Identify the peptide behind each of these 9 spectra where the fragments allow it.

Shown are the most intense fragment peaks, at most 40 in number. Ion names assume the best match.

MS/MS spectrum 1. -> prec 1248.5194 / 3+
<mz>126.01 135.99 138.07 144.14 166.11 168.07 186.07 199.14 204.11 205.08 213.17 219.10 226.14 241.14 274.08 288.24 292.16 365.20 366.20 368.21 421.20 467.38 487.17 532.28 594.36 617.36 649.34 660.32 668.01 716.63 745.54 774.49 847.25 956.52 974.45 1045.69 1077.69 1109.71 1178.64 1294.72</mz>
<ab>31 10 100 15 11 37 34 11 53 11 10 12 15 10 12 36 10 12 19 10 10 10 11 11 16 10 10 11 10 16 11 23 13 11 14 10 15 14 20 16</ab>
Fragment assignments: no assignments
Candidates, best first: no reliable match

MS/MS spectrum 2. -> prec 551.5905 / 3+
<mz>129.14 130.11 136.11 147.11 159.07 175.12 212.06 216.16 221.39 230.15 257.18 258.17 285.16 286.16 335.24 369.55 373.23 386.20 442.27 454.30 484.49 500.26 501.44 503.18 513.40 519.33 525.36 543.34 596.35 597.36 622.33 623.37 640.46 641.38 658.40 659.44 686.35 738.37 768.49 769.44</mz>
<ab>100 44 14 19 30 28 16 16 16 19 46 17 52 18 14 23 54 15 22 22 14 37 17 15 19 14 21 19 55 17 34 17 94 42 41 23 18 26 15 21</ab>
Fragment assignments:
159.07: W immonium
175.12: y1
257.18: a2
285.16: b2
369.55: y6^2+
386.20: b3
442.27: y4-98
484.49: y8^2+
500.26: b4
519.33: p-98^3+
543.34: y5-98
686.35: b5
738.37: y6
768.49: y7-98
Candidates, best first:
#1 HFTNWTKPTSPT[Phospho]R: about even, 50%
#2 HFTNWTKPTS[Phospho]PTR: about even, 45%
The doubt is over which residue is modified.
Protein match: Inactive tyrosine-protein kinase PEAK1 (Peak1, Q69Z38)
Position in protein: 888-900

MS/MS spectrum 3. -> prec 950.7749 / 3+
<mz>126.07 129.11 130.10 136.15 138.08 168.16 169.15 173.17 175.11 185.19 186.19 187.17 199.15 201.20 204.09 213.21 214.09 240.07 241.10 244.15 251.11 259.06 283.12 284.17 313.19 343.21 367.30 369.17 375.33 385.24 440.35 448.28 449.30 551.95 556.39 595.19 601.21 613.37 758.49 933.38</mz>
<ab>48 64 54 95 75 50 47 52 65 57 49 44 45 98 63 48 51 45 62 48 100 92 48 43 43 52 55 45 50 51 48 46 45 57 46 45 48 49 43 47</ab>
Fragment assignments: no assignments
Candidates, best first: unassigned

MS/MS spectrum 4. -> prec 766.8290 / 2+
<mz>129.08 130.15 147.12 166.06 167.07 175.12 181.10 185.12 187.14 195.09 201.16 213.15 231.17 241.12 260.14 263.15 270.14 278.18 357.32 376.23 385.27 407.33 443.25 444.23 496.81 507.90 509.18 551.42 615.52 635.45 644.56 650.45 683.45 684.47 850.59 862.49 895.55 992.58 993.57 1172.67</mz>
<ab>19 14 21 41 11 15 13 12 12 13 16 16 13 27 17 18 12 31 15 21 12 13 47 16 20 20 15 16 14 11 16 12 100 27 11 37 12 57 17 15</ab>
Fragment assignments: no assignments
Candidates, best first: unidentified

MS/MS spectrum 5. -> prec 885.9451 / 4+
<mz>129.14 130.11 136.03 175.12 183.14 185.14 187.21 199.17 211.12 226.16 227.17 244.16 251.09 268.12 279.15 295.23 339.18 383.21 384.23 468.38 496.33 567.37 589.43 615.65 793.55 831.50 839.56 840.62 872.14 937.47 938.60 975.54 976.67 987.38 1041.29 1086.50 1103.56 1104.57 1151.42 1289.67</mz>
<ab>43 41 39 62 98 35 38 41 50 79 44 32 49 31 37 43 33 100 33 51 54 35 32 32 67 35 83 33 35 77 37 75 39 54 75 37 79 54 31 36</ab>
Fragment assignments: no assignments
Candidates, best first: unidentified

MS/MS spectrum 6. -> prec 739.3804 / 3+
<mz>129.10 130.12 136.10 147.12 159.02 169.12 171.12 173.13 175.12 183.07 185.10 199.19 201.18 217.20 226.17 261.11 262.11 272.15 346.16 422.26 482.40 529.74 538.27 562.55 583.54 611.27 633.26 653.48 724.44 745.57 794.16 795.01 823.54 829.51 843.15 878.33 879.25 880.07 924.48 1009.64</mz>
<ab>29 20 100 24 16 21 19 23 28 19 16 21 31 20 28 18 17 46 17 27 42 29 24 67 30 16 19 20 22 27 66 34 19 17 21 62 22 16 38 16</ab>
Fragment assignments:
136.10: Y immonium
173.13: a2
175.12: y1
201.18: b2
272.15: y2
346.16: b3-18
482.40: y4
562.55: y14^3+
583.54: y10-98^2+ or y9^2+
611.27: b6-18
794.16: y14-98^2+ or y13^2+
829.51: y15-98^2+
843.15: y14^2+
878.33: y15^2+ or y16-98^2+
924.48: b17-98^2+
Candidates, best first:
#1 VTYPAPPQVPPTRYS[Phospho]PIPR: highly likely, 85%
#2 VTYPAPPQVPPT[Phospho]RYSPIPR: less likely, 10%
The doubt is over which residue is modified.
Modified residues: phosphorylation on S15
Protein match: Disks large homolog 3 (Dlg3, P70175)
Position in protein: 372-390

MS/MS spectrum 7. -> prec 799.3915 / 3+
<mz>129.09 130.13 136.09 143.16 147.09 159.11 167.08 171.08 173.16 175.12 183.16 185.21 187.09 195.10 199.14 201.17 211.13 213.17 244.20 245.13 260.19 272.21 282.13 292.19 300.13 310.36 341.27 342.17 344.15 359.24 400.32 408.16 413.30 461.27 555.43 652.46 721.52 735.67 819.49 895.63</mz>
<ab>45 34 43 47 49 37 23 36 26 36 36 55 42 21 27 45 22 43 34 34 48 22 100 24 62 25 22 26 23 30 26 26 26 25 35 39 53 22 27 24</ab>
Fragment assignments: no assignments
Candidates, best first: no reliable match

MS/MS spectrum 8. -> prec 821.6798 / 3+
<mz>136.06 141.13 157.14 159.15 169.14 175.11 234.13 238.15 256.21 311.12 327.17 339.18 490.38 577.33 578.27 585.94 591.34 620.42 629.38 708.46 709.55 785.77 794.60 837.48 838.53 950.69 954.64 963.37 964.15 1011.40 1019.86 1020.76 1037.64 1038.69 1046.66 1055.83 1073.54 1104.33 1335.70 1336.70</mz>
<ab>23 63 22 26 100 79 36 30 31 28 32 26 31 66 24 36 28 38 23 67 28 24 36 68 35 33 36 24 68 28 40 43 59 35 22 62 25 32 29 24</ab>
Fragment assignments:
141.13: b2-18
157.14: y1-18
159.15: b2
175.11: y1
238.15: b3-18
256.21: b3
327.17: b4
490.38: y4
577.33: y5
578.27: y5 iso1
708.46: y6
709.55: y6 iso1
794.60: y15-98^2+
837.48: y7
838.53: y7 iso1
950.69: y8
963.37: y19-98^2+
1037.64: y9
1038.69: y9 iso1
1055.83: y21-98^2+
1104.33: y22-98^2+ or y21^2+
1335.70: y13-98
1336.70: y13-98 iso1
Candidates, best first:
#1 ASPALGSGHHDGS[Phospho]GDSLEMSSLDR: more likely than not, 75%
#2 ASPALGS[Phospho]GHHDGSGDSLEMSSLDR: less likely, 20%
The doubt is over which residue is modified.
Protein match: Mitochondrial import receptor subunit TOM70 (Tomm70, Q9CZW5)
Position in protein: 93-116

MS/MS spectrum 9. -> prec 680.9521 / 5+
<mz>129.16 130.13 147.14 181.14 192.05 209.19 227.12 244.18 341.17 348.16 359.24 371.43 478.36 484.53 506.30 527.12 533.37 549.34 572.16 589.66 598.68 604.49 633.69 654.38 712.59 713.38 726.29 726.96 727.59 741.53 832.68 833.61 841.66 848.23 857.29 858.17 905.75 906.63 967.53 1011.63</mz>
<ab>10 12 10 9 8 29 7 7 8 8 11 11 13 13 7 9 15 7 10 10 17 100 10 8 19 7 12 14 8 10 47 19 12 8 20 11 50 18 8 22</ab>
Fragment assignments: no assignments
Candidates, best first: none found

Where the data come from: Species sampled: Mus musculus. Run on Orbitrap Fusion Lumos. The fragment scans are low resolution (about ±0.5 m/z).